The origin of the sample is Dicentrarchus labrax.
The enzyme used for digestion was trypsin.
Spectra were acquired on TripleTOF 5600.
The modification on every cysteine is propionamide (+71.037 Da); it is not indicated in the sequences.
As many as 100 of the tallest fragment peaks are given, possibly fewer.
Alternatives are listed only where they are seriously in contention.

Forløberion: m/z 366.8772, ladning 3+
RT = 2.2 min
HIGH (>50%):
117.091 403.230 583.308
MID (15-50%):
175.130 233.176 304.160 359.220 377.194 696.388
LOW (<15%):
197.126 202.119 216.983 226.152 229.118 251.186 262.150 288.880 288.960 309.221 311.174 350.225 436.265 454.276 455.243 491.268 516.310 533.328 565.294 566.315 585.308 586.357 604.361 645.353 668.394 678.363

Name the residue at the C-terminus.
That is arginine (R).

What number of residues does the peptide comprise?
Residues: 9.

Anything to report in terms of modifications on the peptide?
The answer is no.

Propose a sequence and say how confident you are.
KPVEEIVER, 0.99

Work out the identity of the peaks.
y2 at 304.16; y3 at 403.23; y3(2+) at 202.12; y4 at 516.31; y5 at 645.35; b2 at 226.15; b5 at 583.31; b6 at 696.39; b5-18 at 565.29; a6 at 668.39; PV internal at 197.13; VE internal at 229.12